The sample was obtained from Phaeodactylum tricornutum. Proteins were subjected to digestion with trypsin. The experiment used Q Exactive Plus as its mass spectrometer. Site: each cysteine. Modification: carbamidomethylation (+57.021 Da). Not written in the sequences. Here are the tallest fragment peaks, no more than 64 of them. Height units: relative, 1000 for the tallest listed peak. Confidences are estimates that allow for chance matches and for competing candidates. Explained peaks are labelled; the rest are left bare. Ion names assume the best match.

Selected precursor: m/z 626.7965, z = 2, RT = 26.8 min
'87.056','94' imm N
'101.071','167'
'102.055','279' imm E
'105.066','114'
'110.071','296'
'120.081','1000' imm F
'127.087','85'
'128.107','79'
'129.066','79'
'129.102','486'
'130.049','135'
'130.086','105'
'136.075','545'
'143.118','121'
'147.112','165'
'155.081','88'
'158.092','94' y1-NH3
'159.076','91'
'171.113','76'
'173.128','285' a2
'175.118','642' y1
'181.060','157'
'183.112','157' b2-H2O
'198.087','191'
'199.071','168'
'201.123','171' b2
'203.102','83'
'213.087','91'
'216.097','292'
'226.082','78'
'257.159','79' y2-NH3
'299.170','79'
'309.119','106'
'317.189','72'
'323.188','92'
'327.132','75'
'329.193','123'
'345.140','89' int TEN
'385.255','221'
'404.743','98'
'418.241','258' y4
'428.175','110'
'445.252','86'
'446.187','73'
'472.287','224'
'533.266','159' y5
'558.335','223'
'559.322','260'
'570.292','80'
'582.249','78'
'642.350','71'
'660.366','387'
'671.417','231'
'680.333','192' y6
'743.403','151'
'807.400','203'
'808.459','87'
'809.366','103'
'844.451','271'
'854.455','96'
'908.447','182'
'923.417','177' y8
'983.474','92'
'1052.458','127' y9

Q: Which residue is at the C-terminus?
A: Arginine, R.

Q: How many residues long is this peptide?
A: Number of residues: 11.

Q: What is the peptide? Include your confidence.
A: VTENEFDGSVR 99%
Probably co-isolated: LSDEHLLQAAR (2+, m/z 626.84): 317.189 [y3] | 445.252 [y4] | 558.335 [y5] | 582.249 [b5] | 671.417 [y6]